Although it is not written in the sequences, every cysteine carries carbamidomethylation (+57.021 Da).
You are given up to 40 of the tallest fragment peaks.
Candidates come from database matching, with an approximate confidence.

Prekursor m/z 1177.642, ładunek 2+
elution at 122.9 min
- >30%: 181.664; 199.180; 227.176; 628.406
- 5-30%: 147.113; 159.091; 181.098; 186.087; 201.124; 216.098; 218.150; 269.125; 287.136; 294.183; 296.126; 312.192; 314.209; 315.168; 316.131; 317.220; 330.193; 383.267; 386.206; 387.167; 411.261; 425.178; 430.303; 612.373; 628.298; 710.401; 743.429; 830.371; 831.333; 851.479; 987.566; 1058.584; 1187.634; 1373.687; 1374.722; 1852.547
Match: LLVTNAGAGAIWEAMLDPTLVAK, firm, 99%
Modifications: none
Molecular formula: C107H176N26O31S
Backbone bonds with an ion: 11 of 22
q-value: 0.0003
Protein's organism: Mycobacterium tuberculosis
Precursor neutral mass: 2353.269 Da
Order taken from the database: V3-A6, G7-W12, M15-L16, P18-T19
Fragment annotation: 628.406 y6, 227.176 b2, 199.180 a2, 411.261 PTLV internal, 312.192 PTL internal, 294.183 PTL-H2O internal, 743.429 y7, 317.220 y3, 1058.584 y10, 287.136 TNA internal, 987.566 y9, 218.150 y2, 186.087 NA internal, 430.303 y4, 201.124 y2-NH3, 612.373 b6, 269.125 TNA-H2O internal, 387.167 WEA internal, 216.098 TN internal, 1187.634 y11, 386.206 VTNA internal, 159.091 Imm-W, 315.168 VTN internal, 147.113 y1, 316.131 WE internal, 314.209 LVT internal

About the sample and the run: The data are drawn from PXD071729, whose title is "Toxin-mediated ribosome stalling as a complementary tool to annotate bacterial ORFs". Taxon: Mycobacterium tuberculosis H37Rv. enzyme=trypsin. Tandem mass spectra were obtained on Orbitrap Eclipse.